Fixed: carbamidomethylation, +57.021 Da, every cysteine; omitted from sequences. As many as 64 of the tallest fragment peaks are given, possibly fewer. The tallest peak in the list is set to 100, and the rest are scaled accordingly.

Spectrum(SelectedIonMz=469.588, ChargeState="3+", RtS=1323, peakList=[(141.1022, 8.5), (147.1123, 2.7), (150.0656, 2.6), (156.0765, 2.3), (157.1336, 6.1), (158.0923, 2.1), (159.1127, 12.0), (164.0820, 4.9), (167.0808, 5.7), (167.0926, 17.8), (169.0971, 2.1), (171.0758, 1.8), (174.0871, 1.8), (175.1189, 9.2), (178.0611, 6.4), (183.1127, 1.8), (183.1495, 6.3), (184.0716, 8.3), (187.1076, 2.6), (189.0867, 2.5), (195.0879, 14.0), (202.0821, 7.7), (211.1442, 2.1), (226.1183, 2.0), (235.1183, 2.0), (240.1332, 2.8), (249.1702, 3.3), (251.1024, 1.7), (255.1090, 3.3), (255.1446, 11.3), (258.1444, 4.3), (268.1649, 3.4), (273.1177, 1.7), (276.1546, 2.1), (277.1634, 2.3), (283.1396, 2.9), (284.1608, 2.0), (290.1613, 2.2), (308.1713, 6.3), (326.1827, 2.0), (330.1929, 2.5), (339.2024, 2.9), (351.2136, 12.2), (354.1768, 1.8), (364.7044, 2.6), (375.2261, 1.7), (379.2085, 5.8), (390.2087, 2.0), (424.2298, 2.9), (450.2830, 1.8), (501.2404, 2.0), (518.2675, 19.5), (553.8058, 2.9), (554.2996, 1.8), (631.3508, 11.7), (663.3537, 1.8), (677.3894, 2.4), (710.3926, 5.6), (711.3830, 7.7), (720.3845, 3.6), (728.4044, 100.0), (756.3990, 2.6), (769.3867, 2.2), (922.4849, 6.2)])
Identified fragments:
  175.1189 y1 +R
  390.2087 y4 +SGA
  518.2675 y6 +GA
  631.3508 y7 +L
  728.4044 y8 +P
  364.7044 y8++
  922.4849 y10 +GH
  553.8058 y12++ +AI
  202.0821 b3 +GGS
  158.0923 y1-NH3
  501.2404 y6-NH3
  710.3926 y8-H2O
  711.3830 y8-NH3
  424.2298 y9-H2O++
  184.0716 b3-H2O
  283.1396 b4-H2O
  354.1768 b5-H2O
  174.0871 a3
  159.1127 int(SV-CO)
  167.0926 int(GH-CO)
  169.0971 int(SV-H2O)
  183.1495 int(PL-CO)
  187.1076 int(SV)
  195.0879 int(GH)
  211.1442 int(PL)
  235.1183 int(HP)
  240.1332 int(SVA-H2O)
  258.1444 int(SVA)
  268.1649 int(PLG)
  273.1177 int(GASG)
  308.1713 int(IGH)
  339.2024 int(PLGA)
  379.2085 int(AIGH)
Interpretation: GGSVAIGHPLGASGAR (confidence 0.99)
Elemental formula: C59H99N21O19
Calculated mass: 1405.7426 Da
Share of listed intensity explained: 72%
Bonds covered: 8 of 15
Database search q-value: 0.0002
Taxon: Madurella mycetomatis
Precursor neutral mass: 1405.742 Da
Termini: one end was not made by the enzyme
Residues the ladder does not order: G1-S3, A5-I6, G7-H8, G11-A12, S13-A15

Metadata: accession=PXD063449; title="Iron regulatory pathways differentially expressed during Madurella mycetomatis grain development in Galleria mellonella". Biological source: Madurella mycetomatis. The sample: strain: MM55; material: mycelia; treatment: iron limitation; time: 7 days; medium: iron-deplete yeast nitrogen base with glucose and glutamine, pH 6.5; extract: SDS lysate, FASP tryptic digest. The protein sample was treated with trypsin for digestion. Measured on Q Exactive (HCD).